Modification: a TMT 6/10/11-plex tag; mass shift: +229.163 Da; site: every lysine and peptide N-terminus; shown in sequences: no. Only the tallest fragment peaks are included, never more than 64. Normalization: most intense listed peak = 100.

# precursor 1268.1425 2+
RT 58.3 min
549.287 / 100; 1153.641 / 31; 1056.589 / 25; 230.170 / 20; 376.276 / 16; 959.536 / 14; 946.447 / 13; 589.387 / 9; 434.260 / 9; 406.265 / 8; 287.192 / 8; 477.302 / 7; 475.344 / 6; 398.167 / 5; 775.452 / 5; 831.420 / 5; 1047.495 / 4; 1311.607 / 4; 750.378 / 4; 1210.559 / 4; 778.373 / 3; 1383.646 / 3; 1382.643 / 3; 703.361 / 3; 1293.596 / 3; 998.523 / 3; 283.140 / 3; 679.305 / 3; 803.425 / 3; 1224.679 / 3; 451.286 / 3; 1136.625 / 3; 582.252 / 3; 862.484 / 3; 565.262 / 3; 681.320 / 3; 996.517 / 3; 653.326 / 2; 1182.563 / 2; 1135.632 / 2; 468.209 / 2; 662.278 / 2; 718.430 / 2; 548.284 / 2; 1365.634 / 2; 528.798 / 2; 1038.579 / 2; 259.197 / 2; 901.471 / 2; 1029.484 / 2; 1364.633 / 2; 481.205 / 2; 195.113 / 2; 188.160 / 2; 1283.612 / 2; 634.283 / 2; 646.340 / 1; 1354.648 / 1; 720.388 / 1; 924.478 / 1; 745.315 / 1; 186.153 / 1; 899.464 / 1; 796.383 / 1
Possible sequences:
#1 GFDPGQDTYTAPPPSGENVK	high, 99%
Modified residues: only the fixed ones
Formula: C107[13C]8H173N25[15N]2O37
Calculated monoisotopic mass: 2534.2695 Da
Error: +0.4 ppm
Explained intensity: 87%
Cleavages seen: 19 of 19
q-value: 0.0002
Protein: Aconitate hydratase, mitochondrial (mAcon1, Q9VIE8)
Protein positions: 544-563
Taxon: Drosophila melanogaster
Measured neutral mass: 2534.270 Da
What each peak is:
y1	376.276
y2	475.344
y3	589.387
y4	718.430
y5	775.452
y6	862.484
y7	959.536
y8	1056.589
y9	1153.641
y10	1224.679
b1	287.192
b2	434.260
b3	549.287
b4	646.340
b5	703.361
b6	831.420
b7	946.447
b8	1047.495
b9	1210.559
b10	1311.607
b11	1382.643
y8-H2O	1038.579
y9-H2O	1135.632
y9-NH3	1136.625
b8-H2O	1029.484
b10-H2O	1293.596
b11-H2O	1364.633
a1	259.197
a2	406.265
a6	803.425
a9	1182.563
a10	1283.612
a11	1354.648
int PP	195.113
int PGQ	283.140
int DPGQ	398.167
int PPSGE	468.209
int PPPSGE	565.262
int PPSGEN	582.252
int PGQDTY	662.278
tag ion	230.170
b11-H2O M+1	1365.634
b11 M+1	1383.646

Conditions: The sample was obtained from Drosophila melanogaster. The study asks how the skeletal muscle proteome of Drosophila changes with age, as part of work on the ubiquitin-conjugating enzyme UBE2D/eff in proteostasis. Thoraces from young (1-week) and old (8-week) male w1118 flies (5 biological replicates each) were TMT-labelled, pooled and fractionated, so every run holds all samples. The sample: run type: fraction series; strain: w1118; material: thorax (skeletal muscle), male; mixed conditions: age 1 week and 8 weeks; fraction: 8. The digesting enzyme was trypsin. Instrument = Orbitrap Fusion; fragmentation = HCD.